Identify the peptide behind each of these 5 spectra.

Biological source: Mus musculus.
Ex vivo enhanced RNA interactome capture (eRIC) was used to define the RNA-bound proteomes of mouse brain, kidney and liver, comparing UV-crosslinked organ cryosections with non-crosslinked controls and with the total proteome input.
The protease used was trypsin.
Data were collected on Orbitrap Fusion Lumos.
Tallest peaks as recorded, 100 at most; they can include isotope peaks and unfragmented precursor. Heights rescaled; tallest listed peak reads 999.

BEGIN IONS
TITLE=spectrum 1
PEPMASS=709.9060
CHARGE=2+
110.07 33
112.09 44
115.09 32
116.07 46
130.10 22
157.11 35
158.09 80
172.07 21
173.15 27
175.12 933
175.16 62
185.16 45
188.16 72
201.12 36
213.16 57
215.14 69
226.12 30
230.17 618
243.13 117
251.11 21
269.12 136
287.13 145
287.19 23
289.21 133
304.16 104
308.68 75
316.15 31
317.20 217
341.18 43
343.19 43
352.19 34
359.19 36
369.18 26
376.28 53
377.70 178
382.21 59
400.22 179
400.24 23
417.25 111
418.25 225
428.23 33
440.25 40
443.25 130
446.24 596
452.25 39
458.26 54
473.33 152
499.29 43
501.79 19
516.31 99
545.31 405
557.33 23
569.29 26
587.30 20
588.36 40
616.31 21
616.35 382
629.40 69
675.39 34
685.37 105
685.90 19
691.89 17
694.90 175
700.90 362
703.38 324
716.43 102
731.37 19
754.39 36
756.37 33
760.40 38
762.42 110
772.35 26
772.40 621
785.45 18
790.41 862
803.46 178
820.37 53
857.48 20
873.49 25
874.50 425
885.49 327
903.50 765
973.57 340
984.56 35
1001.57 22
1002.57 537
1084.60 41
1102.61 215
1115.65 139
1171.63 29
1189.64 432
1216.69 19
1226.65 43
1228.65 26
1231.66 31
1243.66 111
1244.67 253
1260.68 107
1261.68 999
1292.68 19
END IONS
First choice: (tmt)-SEVASSLVLER, probability 99%
Fragment ions:
- imm. R-NH3, 112.09
- y1-H2O, 157.11
- y1-NH3, 158.09
- y1, 175.12
- int. LV-CO, 185.16
- int. SL, 201.12
- int. LV, 213.16
- int. LE-CO, 215.14
- tag ion, 230.17
- int. LE, 243.13
- y2-NH3, 287.13
- a1, 289.21
- y2, 304.16
- b1, 317.20
- int. ASSL, 359.19
- y3-NH3, 400.22
- y3, 417.25
- a2, 418.25
- b2-H2O, 428.23
- b2, 446.24
- y4-NH3, 499.29
- y4, 516.31
- b3, 545.31
- a4, 588.36
- b4, 616.35
- y5, 629.40
- a5, 675.39
- b5-H2O, 685.37
- precursor-H2O++, 700.90
- b5, 703.38
- y6, 716.43
- a6, 762.42
- b6-H2O, 772.40
- y7-H2O, 785.45
- b6, 790.41
- y7, 803.46
- y8, 874.50
- b7-H2O, 885.49
- b7, 903.50
- y9, 973.57
- b8-H2O, 984.56
- b8, 1002.57
- y10-H2O, 1084.60
- y10, 1102.61
- b9, 1115.65

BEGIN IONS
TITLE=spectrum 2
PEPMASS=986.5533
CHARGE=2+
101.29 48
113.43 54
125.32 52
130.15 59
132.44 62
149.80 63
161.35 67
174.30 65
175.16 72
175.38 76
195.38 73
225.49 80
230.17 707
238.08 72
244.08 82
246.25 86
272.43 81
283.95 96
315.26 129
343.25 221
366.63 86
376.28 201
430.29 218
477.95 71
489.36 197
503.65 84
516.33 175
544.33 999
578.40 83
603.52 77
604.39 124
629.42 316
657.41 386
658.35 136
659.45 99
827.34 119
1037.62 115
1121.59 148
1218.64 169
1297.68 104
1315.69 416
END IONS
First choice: (tmt)-LSNIPPSVSEDDLK(tmt), probability 99%
Fragment ions:
- tag ion, 230.17
- a1, 315.26
- b1, 343.25
- y1, 376.28
- b2, 430.29
- y2, 489.36
- a3, 516.33
- b3, 544.33
- y3, 604.39
- a4, 629.42
- b4, 657.41
- y10++, 658.35
- b8, 1037.62
- y8, 1121.59
- y9, 1218.64
- y10-H2O, 1297.68
- y10, 1315.69

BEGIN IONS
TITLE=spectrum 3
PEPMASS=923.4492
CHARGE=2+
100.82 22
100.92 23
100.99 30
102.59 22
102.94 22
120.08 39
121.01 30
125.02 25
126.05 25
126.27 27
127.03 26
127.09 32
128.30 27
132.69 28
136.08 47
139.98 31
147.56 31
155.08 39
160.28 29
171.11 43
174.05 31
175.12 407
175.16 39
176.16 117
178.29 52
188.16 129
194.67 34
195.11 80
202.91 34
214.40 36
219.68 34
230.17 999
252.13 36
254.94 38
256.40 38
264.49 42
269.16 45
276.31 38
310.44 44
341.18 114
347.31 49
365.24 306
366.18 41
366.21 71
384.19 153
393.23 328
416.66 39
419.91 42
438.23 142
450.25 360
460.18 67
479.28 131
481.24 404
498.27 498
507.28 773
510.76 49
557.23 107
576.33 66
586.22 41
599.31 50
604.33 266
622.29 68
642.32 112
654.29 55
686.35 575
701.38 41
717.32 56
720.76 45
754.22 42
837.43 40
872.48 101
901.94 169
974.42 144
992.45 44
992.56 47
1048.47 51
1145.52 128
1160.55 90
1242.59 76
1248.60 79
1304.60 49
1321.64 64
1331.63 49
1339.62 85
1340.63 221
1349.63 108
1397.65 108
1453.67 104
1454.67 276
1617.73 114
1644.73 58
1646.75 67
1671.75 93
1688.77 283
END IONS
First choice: (tmt)-YGGPPPGW(kyn)DSTPPER, probability 85%
Fragment ions:
- int. GP-CO, 127.09
- imm. Y, 136.08
- int. GP, 155.08
- y1, 175.12
- int. PP, 195.11
- tag ion, 230.17
- int. GPP, 252.13
- a1, 365.24
- y3-NH3, 384.19
- b1, 393.23
- b2, 450.25
- int. PGW(kyn)D, 460.18
- a3, 479.28
- y4-NH3, 481.24
- y4, 498.27
- b3, 507.28
- int. PPGW(kyn)D, 557.23
- a4, 576.33
- y5, 599.31
- b4, 604.33
- int. PPPGW(kyn)D, 654.29
- y6, 686.35
- b5, 701.38
- y8-NH3, 974.42
- y9, 1048.47
- y10, 1145.52
- b9, 1160.55
- y12, 1339.62
- y14, 1453.67

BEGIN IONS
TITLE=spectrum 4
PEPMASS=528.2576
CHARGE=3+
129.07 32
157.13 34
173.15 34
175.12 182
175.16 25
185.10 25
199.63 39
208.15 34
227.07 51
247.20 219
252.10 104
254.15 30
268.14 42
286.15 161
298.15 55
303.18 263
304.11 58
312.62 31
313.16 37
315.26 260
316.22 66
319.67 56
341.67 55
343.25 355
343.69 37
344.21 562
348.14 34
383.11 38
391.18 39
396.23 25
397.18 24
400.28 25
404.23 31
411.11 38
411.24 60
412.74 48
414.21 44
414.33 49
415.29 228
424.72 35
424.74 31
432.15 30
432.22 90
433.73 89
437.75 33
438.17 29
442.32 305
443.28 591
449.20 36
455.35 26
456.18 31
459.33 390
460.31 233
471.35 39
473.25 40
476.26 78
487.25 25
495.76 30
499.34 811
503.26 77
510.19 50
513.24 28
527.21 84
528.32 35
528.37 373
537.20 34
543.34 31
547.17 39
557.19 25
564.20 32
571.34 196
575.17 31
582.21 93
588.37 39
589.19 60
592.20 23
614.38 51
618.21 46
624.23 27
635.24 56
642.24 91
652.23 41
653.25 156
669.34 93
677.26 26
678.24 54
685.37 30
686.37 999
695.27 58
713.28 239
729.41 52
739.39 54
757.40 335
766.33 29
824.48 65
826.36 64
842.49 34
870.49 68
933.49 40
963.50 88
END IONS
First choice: (tmt)-NVQDAIADAEQR with an aluminium ion in place of three protons (+23.958 Da) (unlocalised), probability 90%
Fragment ions:
- y1, 175.12
- y2-NH3, 286.15
- y2, 303.18
- y5-H2O++, 312.62
- a1, 316.22
- b1, 344.21
- y6-H2O++, 348.14
- int. AD(al)AE, 411.11
- y3-H2O, 414.21
- a2, 415.29
- y3, 432.22
- b2, 443.28
- y8++, 449.20
- y4, 503.26
- a3, 543.34
- b3, 571.34
- y5-H2O, 624.23
- y5, 642.24
- b4-NH3, 669.34
- b4, 686.37
- y6-H2O, 695.27
- y6, 713.28
- a5, 729.41
- b5-H2O, 739.39
- b5, 757.40
- y7, 826.36
- a6, 842.49
- b6, 870.49

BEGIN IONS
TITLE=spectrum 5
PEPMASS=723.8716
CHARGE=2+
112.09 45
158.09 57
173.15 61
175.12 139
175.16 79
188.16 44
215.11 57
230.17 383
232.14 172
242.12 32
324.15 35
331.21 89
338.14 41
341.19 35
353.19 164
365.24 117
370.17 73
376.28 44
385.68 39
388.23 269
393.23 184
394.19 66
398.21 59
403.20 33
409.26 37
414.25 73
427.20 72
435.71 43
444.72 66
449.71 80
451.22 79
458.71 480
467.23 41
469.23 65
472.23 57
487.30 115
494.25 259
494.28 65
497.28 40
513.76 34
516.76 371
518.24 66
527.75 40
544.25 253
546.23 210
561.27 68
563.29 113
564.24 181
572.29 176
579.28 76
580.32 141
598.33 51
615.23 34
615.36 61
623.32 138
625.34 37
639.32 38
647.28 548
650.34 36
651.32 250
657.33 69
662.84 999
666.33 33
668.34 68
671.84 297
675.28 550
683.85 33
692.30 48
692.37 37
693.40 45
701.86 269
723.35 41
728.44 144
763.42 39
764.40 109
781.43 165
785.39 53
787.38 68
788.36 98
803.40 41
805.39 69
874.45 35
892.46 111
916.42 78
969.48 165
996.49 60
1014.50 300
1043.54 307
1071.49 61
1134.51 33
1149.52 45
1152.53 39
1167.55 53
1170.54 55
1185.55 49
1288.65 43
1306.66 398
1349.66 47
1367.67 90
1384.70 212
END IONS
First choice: (tmt)-YEELQVTVGR, carrying an aluminium ion in place of three protons (+23.958 Da) at an undetermined site, probability 90%
Fragment ions:
- imm. R-NH3, 112.09
- y1-NH3, 158.09
- y1, 175.12
- y2-NH3, 215.11
- tag ion, 230.17
- y2, 232.14
- y3, 331.21
- a1, 365.24
- b1, 393.23
- y4-H2O, 414.25
- a2, 518.24
- b2, 546.23
- a3, 647.28
- b3, 675.28
- b4, 788.36
- b5, 916.42